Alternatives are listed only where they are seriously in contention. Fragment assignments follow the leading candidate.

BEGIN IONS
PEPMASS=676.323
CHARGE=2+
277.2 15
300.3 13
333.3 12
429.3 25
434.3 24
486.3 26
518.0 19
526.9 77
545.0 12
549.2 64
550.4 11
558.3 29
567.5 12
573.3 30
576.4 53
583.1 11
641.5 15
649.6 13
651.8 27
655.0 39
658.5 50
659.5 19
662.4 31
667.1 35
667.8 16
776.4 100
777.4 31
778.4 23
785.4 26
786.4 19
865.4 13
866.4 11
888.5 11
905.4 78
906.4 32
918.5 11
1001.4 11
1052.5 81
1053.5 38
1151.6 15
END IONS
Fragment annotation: 776.4 = y7 | 1052.5 = y9 | 905.4 = y8 | 526.9 = y9^2 | 549.2 = y5 | 576.4 = y10^2 or b5 | 1053.5 = y9+i | 667.1 = precursor-H2O^2 | 906.4 = y8+i | 777.4 = y7+i | 662.4 = y6 | 558.3 = b5-H2O | 785.4 = b7-H2O | 429.3 = b4-H2O | 434.3 = y4 | 1151.6 = y10 | 300.3 = b3 | 567.5 = y10-H2O^2 | 333.3 = y3 | 888.5 = y8-NH3 | 1001.4 = b9-H2O | 918.5 = b8 | 550.4 = y5+i
Peptide call: EAVFENLDTGEK
Assignment confidence: high, 99%
Modifications: none
Elemental formula: C58H90N14O23
Theoretical neutral mass: 1350.6303 Da
Bond coverage: 8 of 11
Precursor neutral mass: 1350.631 Da
Stretches of unproven order: E1-A2, G10-K12

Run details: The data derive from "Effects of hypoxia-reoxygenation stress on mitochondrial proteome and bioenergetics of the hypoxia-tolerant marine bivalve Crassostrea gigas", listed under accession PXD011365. The biological source of the sample is Magallana gigas. Recorded for this sample: material: gill mitochondria; extract: phosphoprotein-enriched mitochondrial proteins. Proteins were subjected to digestion with trypsin. Fragment tolerance: 0.5 m/z.